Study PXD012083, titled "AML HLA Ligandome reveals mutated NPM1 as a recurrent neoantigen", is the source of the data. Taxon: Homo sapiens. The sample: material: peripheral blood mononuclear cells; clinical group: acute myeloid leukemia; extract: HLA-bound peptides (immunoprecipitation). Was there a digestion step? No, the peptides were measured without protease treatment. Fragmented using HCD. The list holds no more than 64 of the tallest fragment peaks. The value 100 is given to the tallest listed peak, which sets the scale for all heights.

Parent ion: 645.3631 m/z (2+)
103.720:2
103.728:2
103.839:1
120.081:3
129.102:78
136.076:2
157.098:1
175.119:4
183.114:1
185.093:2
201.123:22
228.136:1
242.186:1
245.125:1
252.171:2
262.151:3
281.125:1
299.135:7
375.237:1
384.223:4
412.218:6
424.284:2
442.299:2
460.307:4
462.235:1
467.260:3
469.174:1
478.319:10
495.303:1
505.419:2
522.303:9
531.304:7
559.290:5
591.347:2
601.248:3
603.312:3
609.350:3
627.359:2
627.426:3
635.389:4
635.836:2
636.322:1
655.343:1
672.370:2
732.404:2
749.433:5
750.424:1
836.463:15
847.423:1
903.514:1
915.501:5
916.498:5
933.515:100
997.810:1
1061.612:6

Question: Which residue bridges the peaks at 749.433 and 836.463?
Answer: A gap of 87.030 fits serine (S), residue mass 87.032.

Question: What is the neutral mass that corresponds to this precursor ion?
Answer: With 1.00728 as the proton mass, (m/z − 1.00728) × 2 = 1288.712 Da.

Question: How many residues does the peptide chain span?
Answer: The peptide is 11 residues long.

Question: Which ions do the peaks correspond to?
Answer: 175.119 is y1 +R; 262.151 is y2 +S; 375.237 is y3 +I; 522.303 is y4 +F; 635.389 is y5 +I; 749.433 is y6 +N; 836.463 is y7 +S; 933.515 is y8 +P; 467.260 is y8++; 1061.612 is y9 +K; 531.304 is y9++; 655.343 is b6; 915.501 is b8 +IF; 245.125 is y2-NH3; 732.404 is y6-NH3; 916.498 is y8-NH3; 750.424 is b7-H2O; 201.123 is a2; 157.098 is int(PS-CO); 185.093 is int(PS); 228.136 is int(NI); 242.186 is int(IK); 281.125 is int(PSN-H2O); 299.135 is int(PSN); 412.218 is int(PSNI); 462.235 is int(SNIF); 559.290 is int(PSNIF); 672.370 is int(PSNIFI); 120.081 is imm. F

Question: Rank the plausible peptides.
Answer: DIKPSNIFISR (confidence 99%)

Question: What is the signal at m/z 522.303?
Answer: It is y4 at m/z 522.303: the last 4 residues (FISR), charge 1+.

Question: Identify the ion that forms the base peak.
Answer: The peak at m/z 933.515 belongs to y8, i.e. the last 8 residues (PSNIFISR), charge 1+.

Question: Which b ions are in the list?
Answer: b6 and b8.